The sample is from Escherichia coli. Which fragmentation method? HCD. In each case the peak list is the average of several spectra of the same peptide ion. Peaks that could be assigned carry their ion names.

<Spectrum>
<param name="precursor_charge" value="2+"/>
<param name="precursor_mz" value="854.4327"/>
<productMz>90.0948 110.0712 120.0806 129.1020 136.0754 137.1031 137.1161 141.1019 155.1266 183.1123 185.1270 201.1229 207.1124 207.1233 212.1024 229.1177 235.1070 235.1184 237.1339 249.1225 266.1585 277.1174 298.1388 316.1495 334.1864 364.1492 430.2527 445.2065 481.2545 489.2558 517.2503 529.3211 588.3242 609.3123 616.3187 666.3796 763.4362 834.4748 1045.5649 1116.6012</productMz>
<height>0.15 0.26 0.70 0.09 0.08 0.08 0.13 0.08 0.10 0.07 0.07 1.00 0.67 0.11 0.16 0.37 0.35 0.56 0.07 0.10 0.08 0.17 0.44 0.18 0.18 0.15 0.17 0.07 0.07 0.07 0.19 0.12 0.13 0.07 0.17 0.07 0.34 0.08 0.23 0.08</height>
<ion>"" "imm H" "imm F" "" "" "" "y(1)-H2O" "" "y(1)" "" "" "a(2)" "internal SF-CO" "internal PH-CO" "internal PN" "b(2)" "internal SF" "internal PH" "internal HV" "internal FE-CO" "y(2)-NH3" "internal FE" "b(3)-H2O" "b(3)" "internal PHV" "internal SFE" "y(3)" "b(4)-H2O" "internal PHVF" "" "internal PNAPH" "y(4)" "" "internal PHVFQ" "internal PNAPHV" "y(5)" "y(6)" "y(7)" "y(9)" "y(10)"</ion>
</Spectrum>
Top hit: DISFEAPNAPHVFQK[Label:13C(6)15N(2)]
Confidence: 99%
PTMs: a heavy SILAC label on K15 | Molecular formula: C72[13C]6H114N18[15N]2O23 | Species: Escherichia coli